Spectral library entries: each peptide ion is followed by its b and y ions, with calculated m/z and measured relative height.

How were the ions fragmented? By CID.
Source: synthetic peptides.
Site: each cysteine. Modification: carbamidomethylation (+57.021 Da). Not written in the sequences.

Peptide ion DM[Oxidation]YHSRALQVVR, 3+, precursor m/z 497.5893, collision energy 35
175.119 | 3 (y1)
263.070 | 10 (b2)
373.256 | 10 (y3)
403.666 | 8 (b6^2)
421.272 | 10 (y7^2)
426.133 | 8 (b3)
439.185 | 13 (b7^2)
464.788 | 67 (y8^2)
501.314 | 5 (y4)
533.317 | 64 (y9^2)
559.756 | 13 (b9^2)
563.192 | 5 (b4)
609.290 | 5 (b10^2)
614.398 | 100 (y5)
658.824 | 3 (b11^2)
685.436 | 5 (y6)

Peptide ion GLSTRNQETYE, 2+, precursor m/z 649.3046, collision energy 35
258.145 | 2 (b3)
311.124 | 47 (y2)
315.172 | 3 (b6^2)
359.193 | 2 (b4)
412.171 | 16 (y3)
443.723 | 2 (b8^2)
470.212 | 6 (y7^2)
494.246 | 17 (b9^2)
515.294 | 15 (b5)
520.736 | 14 (y8^2)
541.214 | 13 (y4)
564.252 | 33 (y9^2)
575.778 | 100 (b10^2)
620.794 | 9 (y10^2)
629.337 | 14 (b6)
669.273 | 6 (y5)
757.395 | 24 (b7)
783.316 | 8 (y6)
886.438 | 58 (b8)
939.417 | 6 (y7)
987.485 | 87 (b9)
1040.464 | 8 (y8)
1127.496 | 8 (y9)
1150.549 | 20 (b10)

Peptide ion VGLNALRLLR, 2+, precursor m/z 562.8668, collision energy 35
175.119 | 23 (y1)
270.181 | 6 (b3)
288.203 | 8 (y2)
335.740 | 2 (y5^2)
362.727 | 6 (b7^2)
371.258 | 16 (y6^2)
384.224 | 11 (b4)
401.287 | 28 (y3)
419.269 | 2 (b8^2)
428.280 | 15 (y7^2)
455.261 | 9 (b5)
475.811 | 12 (b9^2)
484.822 | 31 (y8^2)
513.333 | 22 (y9^2)
557.388 | 1 (y4)
568.345 | 3 (b6)
670.472 | 7 (y5)
724.446 | 53 (b7)
741.509 | 6 (y6)
837.531 | 19 (b8)
855.552 | 6 (y7)
950.615 | 100 (b9)
968.636 | 19 (y8)
1025.658 | 2 (y9)